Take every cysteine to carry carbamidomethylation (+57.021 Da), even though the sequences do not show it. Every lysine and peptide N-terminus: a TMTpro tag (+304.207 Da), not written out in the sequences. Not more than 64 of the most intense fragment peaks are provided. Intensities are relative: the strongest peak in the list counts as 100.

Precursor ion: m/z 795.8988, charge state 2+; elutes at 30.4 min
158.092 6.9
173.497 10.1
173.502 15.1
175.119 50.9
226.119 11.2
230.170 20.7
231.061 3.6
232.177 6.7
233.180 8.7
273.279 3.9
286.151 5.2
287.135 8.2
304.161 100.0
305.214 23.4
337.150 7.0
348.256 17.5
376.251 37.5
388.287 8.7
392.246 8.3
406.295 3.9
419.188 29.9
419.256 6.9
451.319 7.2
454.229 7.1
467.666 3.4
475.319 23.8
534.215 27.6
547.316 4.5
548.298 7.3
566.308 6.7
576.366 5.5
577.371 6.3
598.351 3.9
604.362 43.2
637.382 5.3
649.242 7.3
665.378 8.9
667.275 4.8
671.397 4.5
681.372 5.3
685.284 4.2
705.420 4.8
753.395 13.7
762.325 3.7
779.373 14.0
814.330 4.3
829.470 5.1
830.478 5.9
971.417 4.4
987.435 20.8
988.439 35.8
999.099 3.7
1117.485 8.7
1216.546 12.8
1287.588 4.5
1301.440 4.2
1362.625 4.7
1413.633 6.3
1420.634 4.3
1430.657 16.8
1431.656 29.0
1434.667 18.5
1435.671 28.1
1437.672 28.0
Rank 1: AVEPQLDDDER
Probability: 99%
Modifications: only the fixed ones | Chemical formula: C60[13C]7H108N16[15N]2O26 | Calculated monoisotopic mass: 1589.7858 Da | Precursor mass error: -1.7 ppm | Bonds covered: 9 of 10 | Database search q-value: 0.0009 | Observed mass: 1589.783 Da | Order not shown by the fragments: P4-Q5
Fragment ions:
| m/z | ion |
|---|---|
| 304.16 | y2 |
| 175.12 | y1 |
| 604.36 | b3 |
| 376.25 | b1 |
| 419.19 | y3 |
| 534.22 | y4 |
| 475.32 | b2 |
| 305.21 | tag ion |
| 987.44 | y8 |
| 348.26 | a1 |
| 226.12 | internal PQ |
| 287.14 | y2-NH3 |
| 649.24 | y5 |
| 454.23 | internal VEPQ |
| 158.09 | y1-NH3 |
| 576.37 | a3 |
| 286.15 | y2-H2O |
| 829.47 | b5 |
| 762.33 | y6 |
| 231.06 | internal DD |

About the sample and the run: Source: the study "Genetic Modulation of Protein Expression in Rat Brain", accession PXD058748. Sample origin: Rattus norvegicus. The enzyme used for digestion was trypsin. Mass spectrometer Orbitrap Fusion, fragmentation HCD.